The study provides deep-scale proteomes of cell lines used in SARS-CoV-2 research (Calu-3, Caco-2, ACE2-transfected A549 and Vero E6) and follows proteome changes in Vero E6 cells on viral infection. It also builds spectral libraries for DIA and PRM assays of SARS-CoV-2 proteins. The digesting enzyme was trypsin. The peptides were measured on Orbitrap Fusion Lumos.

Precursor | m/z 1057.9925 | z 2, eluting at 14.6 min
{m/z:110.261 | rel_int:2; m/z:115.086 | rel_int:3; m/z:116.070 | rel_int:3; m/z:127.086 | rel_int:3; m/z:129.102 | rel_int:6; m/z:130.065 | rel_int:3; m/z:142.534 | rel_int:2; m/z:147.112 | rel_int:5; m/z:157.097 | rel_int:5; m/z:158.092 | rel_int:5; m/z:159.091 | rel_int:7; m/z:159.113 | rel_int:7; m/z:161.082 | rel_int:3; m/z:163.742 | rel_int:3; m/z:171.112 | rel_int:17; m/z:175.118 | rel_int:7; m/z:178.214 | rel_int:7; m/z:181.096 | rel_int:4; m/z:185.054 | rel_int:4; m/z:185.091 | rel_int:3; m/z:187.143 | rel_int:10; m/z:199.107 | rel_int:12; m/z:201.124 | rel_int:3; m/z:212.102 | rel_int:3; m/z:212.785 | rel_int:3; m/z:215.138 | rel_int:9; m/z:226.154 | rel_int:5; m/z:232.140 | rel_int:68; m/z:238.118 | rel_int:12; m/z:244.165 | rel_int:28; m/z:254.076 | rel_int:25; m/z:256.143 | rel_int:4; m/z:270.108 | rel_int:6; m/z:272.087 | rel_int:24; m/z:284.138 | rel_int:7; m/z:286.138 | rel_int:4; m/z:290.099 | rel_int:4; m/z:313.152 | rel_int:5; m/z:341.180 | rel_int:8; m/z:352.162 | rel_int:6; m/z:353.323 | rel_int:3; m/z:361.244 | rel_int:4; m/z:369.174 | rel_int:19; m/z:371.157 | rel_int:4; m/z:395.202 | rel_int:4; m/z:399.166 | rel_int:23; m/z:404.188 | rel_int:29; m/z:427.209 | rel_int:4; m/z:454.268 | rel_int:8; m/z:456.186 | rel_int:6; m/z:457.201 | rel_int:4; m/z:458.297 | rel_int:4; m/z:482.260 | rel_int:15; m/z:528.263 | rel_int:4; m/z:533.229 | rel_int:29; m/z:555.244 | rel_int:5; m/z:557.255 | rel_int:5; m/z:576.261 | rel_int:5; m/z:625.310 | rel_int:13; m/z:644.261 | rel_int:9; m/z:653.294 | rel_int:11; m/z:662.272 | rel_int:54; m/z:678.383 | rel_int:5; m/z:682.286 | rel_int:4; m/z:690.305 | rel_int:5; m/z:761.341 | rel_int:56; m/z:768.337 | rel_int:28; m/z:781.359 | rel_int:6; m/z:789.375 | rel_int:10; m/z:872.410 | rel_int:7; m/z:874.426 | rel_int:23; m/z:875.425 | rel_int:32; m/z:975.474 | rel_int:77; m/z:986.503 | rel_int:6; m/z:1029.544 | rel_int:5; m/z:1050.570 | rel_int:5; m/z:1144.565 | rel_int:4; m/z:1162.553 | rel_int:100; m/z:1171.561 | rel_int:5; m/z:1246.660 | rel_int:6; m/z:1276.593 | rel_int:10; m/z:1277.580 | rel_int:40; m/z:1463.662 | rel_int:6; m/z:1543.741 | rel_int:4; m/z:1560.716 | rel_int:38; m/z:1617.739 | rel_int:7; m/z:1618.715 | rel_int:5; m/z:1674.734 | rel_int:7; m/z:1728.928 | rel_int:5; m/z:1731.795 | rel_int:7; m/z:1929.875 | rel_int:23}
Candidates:
- VSPTGGGPWDWTLVEEGDGR | 90%
Modified residues: none
Elemental formula: C93H135N25O32
Monoisotopic mass: 2113.9705 Da
Matched intensity: 36%
Bonds covered: 8 of 19
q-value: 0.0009
Stretches of unproven order: V1-W11, G17-D18
Fragment ions:
* 158.092 = y1-NH3
* 159.091 = imm W
* 159.113 = a2
* 175.118 = y1
* 212.102 = int. GGP
* 232.140 = y2
* 286.138 = int. SPT
* 313.152 = int. PTGG
* 399.166 = int. PWD
* 404.188 = y4
* 456.186 = int. GPWD
* 533.229 = y5
* 644.261 = y6-H2O
* 662.272 = y6
* 761.341 = y7
* 874.426 = y8
* 975.474 = y9